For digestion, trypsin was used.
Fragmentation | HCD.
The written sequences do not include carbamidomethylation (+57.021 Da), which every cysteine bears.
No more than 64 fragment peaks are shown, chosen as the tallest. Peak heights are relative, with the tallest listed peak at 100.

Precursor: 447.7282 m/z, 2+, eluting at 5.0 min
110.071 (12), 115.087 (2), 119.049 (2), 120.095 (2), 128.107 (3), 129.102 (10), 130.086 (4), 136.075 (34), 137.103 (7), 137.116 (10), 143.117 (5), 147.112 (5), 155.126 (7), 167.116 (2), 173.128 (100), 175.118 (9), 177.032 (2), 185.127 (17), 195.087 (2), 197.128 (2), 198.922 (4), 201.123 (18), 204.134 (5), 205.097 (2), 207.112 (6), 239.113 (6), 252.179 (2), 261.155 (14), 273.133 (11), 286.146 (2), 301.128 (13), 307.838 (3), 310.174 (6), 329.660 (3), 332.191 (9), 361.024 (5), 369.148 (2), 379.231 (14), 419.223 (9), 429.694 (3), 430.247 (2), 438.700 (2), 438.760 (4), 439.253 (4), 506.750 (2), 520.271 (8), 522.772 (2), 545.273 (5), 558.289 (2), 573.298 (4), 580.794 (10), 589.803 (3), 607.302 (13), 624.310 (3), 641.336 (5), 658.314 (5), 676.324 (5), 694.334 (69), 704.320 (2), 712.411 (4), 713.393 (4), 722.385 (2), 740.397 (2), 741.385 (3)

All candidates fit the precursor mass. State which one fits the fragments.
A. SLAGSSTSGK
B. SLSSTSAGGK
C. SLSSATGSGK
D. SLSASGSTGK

B

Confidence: 99%
Ions assigned: 129.102: y1-H2O, 130.086: y1-NH3, 147.112: y1, 173.128: a2, 201.123: b2, 204.134: y2, 261.155: y3, 332.191: y4, 419.223: y5, 520.271: y6, 607.302: y7, 676.324: y8-H2O, 694.334: y8